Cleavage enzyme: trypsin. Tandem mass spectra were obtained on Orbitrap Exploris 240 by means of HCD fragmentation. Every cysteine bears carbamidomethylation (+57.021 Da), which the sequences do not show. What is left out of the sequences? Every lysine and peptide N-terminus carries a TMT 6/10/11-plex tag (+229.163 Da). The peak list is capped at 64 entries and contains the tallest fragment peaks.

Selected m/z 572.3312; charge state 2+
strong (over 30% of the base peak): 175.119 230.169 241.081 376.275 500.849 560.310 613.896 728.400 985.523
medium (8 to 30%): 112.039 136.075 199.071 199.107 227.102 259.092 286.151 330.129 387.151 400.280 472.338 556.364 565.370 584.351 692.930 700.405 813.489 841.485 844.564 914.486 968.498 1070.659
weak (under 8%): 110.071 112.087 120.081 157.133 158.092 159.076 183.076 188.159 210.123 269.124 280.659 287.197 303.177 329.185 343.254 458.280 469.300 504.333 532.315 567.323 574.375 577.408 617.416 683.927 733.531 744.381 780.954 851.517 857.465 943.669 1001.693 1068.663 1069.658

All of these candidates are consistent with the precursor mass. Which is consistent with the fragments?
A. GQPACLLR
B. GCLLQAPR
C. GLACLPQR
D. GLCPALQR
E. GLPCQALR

D, GLCPALQR. b and y ion matches: 3 for A, 5 for B, 7 for C, 10 for D and 5 for E.

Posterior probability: 99%
Ions assigned: tag ion (230.169) | y1 (175.119) | b5 (728.400) | b3 (560.310) | b6 (841.485) | y5 (584.351) | a5 (700.405) | b2 (400.280) | y2-NH3 (286.151) | a6 (813.489) | y6 (744.381) | y5-NH3 (567.323) | y7 (857.465) | y1-NH3 (158.092) | a3 (532.315) | Imm-R-NH3 (112.087) | b1 (287.197) | y2 (303.177)